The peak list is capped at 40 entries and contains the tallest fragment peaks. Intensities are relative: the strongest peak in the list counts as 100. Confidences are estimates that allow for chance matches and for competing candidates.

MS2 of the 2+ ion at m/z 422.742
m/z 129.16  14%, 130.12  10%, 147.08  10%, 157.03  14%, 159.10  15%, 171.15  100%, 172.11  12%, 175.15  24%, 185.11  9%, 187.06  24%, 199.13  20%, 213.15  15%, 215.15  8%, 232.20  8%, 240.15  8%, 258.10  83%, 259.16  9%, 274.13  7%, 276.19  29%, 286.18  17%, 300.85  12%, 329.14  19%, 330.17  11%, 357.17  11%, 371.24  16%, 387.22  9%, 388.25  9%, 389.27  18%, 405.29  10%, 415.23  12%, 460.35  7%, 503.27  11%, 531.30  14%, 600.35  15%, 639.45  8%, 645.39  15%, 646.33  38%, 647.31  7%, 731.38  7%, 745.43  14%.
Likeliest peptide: VVDAAIEK
Conf.: 99%
Elemental formula: C37H65N9O13
Monoisotopic mass: 843.4702 Da
Matched intensity: 57%
Cleavages seen: 7 of 7
Residues the ladder does not order: none
Peak labels:
m/z 129.16: y1-H2O
m/z 147.08: y1
m/z 171.15: a2
m/z 199.13: b2
m/z 258.10: y2-H2O
m/z 276.19: y2
m/z 286.18: a3
m/z 357.17: a4
m/z 371.24: y3-H2O
m/z 389.27: y3
m/z 460.35: y4
m/z 531.30: y5
m/z 646.33: y6
m/z 647.31: y6 M+1
m/z 745.43: y7

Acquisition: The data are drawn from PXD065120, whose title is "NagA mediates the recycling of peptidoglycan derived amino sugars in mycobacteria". The sample is from Mycolicibacterium smegmatis. Sample conditions: material: whole cells; medium: Middlebrook 7H9; time: mid-exponential phase (OD600 0.8); genotype: nagA deletion mutant. Proteins were subjected to digestion with trypsin. Measured on Orbitrap Fusion. Fragment tolerance: 0.5 m/z.